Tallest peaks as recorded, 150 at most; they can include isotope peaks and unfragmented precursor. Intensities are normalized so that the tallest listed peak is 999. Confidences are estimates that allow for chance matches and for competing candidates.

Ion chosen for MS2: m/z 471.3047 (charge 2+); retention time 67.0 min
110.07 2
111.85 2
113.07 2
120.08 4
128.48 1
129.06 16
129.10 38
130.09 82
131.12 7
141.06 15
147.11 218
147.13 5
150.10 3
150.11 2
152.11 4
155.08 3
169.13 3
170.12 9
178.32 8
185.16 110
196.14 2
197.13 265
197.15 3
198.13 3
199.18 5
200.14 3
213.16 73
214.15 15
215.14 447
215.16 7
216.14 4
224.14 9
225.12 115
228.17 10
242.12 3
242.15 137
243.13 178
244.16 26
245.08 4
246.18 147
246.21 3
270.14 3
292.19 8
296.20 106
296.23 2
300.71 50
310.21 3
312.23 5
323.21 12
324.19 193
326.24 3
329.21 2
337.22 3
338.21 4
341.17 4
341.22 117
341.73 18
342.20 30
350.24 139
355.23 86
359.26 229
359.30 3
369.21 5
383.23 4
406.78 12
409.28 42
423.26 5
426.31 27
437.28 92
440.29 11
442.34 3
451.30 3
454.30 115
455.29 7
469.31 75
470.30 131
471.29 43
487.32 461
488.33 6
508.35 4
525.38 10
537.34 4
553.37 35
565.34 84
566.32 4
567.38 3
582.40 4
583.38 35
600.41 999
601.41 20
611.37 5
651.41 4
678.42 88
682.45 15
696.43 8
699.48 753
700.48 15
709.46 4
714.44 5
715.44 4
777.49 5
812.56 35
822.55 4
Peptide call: ELVLQLVK, secure, 99%
Modifications: none
Calculated mass: 940.5957 Da
Precursor error: -0.9 ppm
Cleavages seen: 7 of 7
Precursor neutral mass: 940.595 Da
Order not fixed by the main ion series: none
Fragment annotation: 129.10: y1-H2O, 130.09: y1-NH3, 147.11: y1, 185.16: LV-CO internal, 213.16: LV internal, 214.15: LQ-CO internal, 215.14: a2, 216.14: a2 M+1, 225.12: b2-H2O, 228.17: y2-H2O, 242.15: LQ internal, 243.13: b2, 244.16: y4²⁺, 246.18: y2, 292.19: y5-NH3²⁺, 300.71: y5²⁺, 324.19: b3-H2O, 326.24: LVL internal, 341.22: VLQ internal, 341.73: y6-NH3²⁺, 342.20: b3, 350.24: y6²⁺, 355.23: LQL internal, 359.26: y3, 406.78: y7²⁺, 437.28: b4-H2O, 454.30: LVLQ internal, 469.31: y4-H2O, 487.32: y4, 488.33: y4 M+1, 565.34: b5-H2O, 566.32: b5-NH3, 583.38: y5-NH3, 600.41: y5, 601.41: y5 M+1, 678.42: b6-H2O, 682.45: y6-NH3, 696.43: b6, 699.48: y6, 700.48: y6 M+1, 777.49: b7-H2O, 812.56: y7

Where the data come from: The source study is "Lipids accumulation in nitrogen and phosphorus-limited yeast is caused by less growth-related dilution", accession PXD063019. Organisms in this study: Yarrowia lipolytica and Rhodotorula toruloides. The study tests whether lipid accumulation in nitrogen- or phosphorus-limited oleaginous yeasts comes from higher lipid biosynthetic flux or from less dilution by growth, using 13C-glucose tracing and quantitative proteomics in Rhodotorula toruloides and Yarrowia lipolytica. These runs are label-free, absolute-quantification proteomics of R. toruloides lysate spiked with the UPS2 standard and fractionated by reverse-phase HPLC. Recorded for this sample: strain: IFO0880; material: cells; method: label-free data-dependent acquisition, Orbitrap Fusion Lumos. Digestion of the proteins employed trypsin. How were the ions fragmented? By HCD.